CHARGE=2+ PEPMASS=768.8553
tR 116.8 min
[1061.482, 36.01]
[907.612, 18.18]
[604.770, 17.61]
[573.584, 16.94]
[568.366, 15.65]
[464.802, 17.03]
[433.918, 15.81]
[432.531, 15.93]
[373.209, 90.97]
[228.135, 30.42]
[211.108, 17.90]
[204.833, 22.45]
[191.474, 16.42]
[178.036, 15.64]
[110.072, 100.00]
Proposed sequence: VQTM(+15.99)M(+15.99)QDLANPEK, 90%
PTMs: oxidation on M4 and oxidation on M5
Elemental formula: C62H105N17O24S2
Explained intensity: 43%
Backbone bonds with an ion: 4 of 12
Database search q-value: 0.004
Species: Helicobacter pylori
Neutral mass: 1535.696 Da
Order taken from the database: V1-Q2, M5-N10, P11-K13
Fragment matches: 211.108 [b2-NH3], 228.135 [b2], 373.209 [y3], 604.770 [y10^2], 1061.482 [y9]

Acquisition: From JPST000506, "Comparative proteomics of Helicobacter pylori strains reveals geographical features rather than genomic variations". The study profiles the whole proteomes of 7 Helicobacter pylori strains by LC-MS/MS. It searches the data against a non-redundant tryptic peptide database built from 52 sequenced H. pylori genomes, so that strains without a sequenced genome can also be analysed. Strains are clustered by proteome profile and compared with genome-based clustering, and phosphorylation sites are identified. The sample: organism: Helicobacter pylori. The proteins had been digested by trypsin.